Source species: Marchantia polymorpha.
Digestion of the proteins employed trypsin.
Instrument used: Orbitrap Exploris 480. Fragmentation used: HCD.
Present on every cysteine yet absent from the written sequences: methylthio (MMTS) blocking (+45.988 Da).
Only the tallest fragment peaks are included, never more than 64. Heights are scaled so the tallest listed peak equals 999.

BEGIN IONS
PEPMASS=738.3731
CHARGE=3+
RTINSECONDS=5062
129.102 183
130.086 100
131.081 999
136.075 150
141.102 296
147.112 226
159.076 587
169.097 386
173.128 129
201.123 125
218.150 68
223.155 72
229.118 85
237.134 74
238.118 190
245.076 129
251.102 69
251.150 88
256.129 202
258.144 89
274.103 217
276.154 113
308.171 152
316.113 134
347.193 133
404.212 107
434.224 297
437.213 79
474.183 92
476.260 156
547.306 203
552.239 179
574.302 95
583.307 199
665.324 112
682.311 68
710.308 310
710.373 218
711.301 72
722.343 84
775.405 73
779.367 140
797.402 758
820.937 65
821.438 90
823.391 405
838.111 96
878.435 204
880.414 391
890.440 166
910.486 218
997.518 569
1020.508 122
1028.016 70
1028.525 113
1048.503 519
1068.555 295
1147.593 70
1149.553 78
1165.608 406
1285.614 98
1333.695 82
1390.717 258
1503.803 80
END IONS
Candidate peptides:
1. SADEAVHIGPAPASLSYLSAEK 99%
Elemental formula: C97H153N25O34 | Calculated mass: 2212.1012 Da | Explained intensity: 88% | Source protein: Methylcrotonoyl-CoA carboxylase subunit alpha, mitochondrial (AXG93_3437s1140, A0A176W0T2) | Residues the ladder does not order: S1-A2, E4-A5, P10-A11
Explained peaks: 129.102 is y1-H2O | 130.086 is y1-NH3 | 131.081 is a2 | 136.075 is imm. Y | 141.102 is int(PA-CO) | 147.112 is y1 | 159.076 is b2 | 169.097 is int(PA) | 173.128 is int(SL-CO) | 201.123 is int(SL) | 223.155 is int(HI-CO) | 237.134 is int(VH) | 238.118 is int(PAS-H2O) | 245.076 is int(DE) | 251.102 is int(SY) | 251.150 is int(HI) | 256.129 is int(PAS) | 258.144 is y2-H2O | 274.103 is b3 | 276.154 is y2 | 308.171 is int(AVH) | 316.113 is int(ADE) | 347.193 is y3 | 434.224 is y4 | 437.213 is int(EAVH) | 474.183 is b5 | 547.306 is y5 | 574.302 is y11-H2O++ | 583.307 is y11++ | 682.311 is a7 | 710.308 is b7 | 710.373 is y6 | 797.402 is y7 | 820.937 is y16++ | 821.438 is y16++ M+1 | 823.391 is b8 | 880.414 is b9 | 890.440 is b18++ | 910.486 is y8 | 997.518 is y9 | 1020.508 is a11 | 1028.016 is y20++ | 1028.525 is y20++ M+1 | 1048.503 is b11 | 1068.555 is y10 | 1147.593 is y11-H2O | 1165.608 is y11 | 1285.614 is b14-H2O | 1333.695 is y13 | 1390.717 is y14 | 1503.803 is y15